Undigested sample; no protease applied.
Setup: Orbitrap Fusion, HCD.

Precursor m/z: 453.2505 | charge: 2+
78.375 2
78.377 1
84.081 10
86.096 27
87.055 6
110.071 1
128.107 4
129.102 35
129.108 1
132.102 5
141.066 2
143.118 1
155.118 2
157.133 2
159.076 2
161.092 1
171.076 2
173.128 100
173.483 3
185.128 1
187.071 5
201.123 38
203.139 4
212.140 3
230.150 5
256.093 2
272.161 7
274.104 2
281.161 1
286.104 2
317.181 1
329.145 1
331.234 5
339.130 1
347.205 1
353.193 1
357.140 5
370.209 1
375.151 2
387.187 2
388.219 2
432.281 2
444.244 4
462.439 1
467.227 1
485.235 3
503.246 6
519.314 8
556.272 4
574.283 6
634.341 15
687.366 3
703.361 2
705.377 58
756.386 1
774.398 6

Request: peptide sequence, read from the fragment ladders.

Neutral precursor mass: 904.486 Da, from m/z 453.2505 at charge 2+.

y-ion ladder, read starting at the C-terminus, from H2O plus a proton (19.018):
y1 132.102: +113.084 = L/I
y2 203.139: +71.037 = A
y3 331.234: +128.095 = K
y4 432.281: +101.047 = T
y5 519.314: +87.033 = S
y6 634.341: +115.027 = D
y7 705.377: +71.036 = A
Whole peptide (MH+) minus the last y ion: 200.12 = a gap (could be L/I + S, or T + V, in either order)

With a proton (1.007) as the starting point, the b ladder from the N-terminus reads:
b2 201.123: +200.116 = a gap (could be L/I + S, or T + V, in either order)
b3 272.161: +71.038 = A
b4 387.187: +115.026 = D
b? 703.361: +316.174 = a gap of unknown composition
b? 774.398: +71.037 = A
What is left from the last b ion to MH+ less water: 113.09 = L/I

Together the steps give <gap 200.116>ADSTKAL, with each open stretch written as its mass. Each L may be isoleucine.

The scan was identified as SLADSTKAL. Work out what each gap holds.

Gap 200.116 -> SL (200.116)
The peptide's calculated mass is 904.487 Da.

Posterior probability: 99%
Peak identities: a2+ at 173.128, y7+ at 705.377, b2+ at 201.123, L/I immonium at 86.096, y6+ at 634.341, K-NH3 immonium at 84.081, y5+ at 519.314, b3+ at 272.161, b8+ at 774.398, int TK at 230.150, y1+ at 132.102, y3+ at 331.234, int AD at 187.071, prec-H2O++ at 444.244, y2+ at 203.139, int TK-H2O at 212.140, y7-H2O+ at 687.366, int ADS-H2O at 256.093, b7+ at 703.361, b4+ at 387.187, int AD-CO at 159.076, int STKA at 388.219, y4+ at 432.281, int ADS at 274.104, int ADST at 375.151, y7++ at 353.193, int STK at 317.181, y2-H2O+ at 185.128, b8-H2O+ at 756.386